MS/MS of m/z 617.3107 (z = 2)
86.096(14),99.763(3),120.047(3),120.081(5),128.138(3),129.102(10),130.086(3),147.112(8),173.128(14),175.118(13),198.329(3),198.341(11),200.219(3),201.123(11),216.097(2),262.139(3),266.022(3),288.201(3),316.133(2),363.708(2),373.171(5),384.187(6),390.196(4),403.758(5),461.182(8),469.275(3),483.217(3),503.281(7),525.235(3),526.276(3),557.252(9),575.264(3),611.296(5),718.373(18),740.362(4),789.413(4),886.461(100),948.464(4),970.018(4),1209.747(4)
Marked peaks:
86.096 → immonium L/I
129.102 → y1-H2O+
130.086 → y1-NH3+
147.112 → y1+
173.128 → a2+
201.123 → b2+
216.097 → int SQ
262.139 → y2+
316.133 → int M[Oxidation]PA
373.171 → y3-NH3+
384.187 → int PASQ
390.196 → y3+
503.281 → y4+
718.373 → y6+
789.413 → y7+
886.461 → y8+
Proposed sequence: SLM[Oxidation]PASQIQDK, secure
Modifications: oxidation on M3 | Calculated mass: 1232.6071 Da | Error: -0.2 ppm | Explained intensity: 66% | Backbone bonds with an ion: 8 of 10 | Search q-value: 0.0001 | Observed mass: 1232.607 Da | Order not shown by the fragments: S1-L2, S6-Q7

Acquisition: organism=Schistosoma mansoni. Reanalysis of shotgun proteomics data from dissected esophageal fragments of adult Schistosoma mansoni worms, aimed at characterising esophageal gland proteins (such as MEG proteins) as potential vaccine antigens. The original design compared esophageal fragments with the posterior male body as a reference proteome. Sample details: material: esophageal fragment of adult worm; time: adult, 45 days after mouse infection. Cleavage enzyme: trypsin. Instrument: Q Exactive HF.